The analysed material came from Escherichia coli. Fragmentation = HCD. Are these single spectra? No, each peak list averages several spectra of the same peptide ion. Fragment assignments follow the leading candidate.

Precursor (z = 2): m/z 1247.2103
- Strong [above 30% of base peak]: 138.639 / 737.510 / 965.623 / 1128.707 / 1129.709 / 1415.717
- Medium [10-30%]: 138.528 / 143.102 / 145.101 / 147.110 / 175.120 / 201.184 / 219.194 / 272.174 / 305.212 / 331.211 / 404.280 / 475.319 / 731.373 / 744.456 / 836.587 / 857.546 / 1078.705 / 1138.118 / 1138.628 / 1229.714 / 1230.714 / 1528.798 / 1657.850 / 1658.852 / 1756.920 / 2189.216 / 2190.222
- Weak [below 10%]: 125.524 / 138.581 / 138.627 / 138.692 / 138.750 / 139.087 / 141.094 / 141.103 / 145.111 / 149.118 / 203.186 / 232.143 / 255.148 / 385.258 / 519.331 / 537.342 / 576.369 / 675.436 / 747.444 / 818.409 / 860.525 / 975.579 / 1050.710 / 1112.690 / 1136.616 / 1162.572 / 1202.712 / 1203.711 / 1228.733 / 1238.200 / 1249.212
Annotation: [(175.120, "y1 +R"), (232.143, "y2 +G"), (331.211, "y3 +V"), (731.373, "y7"), (818.409, "y8 +S"), (1162.572, "y12"), (1415.717, "y15 +PGV"), (1528.798, "y16 +I"), (1657.850, "y17 +E"), (1756.920, "y18 +V"), (737.510, "b1 +(+304.21)-K(+304.21)"), (836.587, "b2 +V"), (965.623, "b3 +E"), (1078.705, "b4 +I"), (1050.710, "a4"), (1238.200, "p-H2O++"), (305.212, "intact tag"), (1658.852, "y17 isotope")]
ID: (+304.21)-K(+304.21)VEIPGVATTASPSSEVGR (99%)
Elemental formula: C94[13C]14H185N29[15N]2O35
Share of listed intensity explained: 33%
Backbone bonds with an ion: 10 of 18
Organism: Escherichia coli
Order not fixed by the main ion series: P5-V7, A8-A11, P13-E16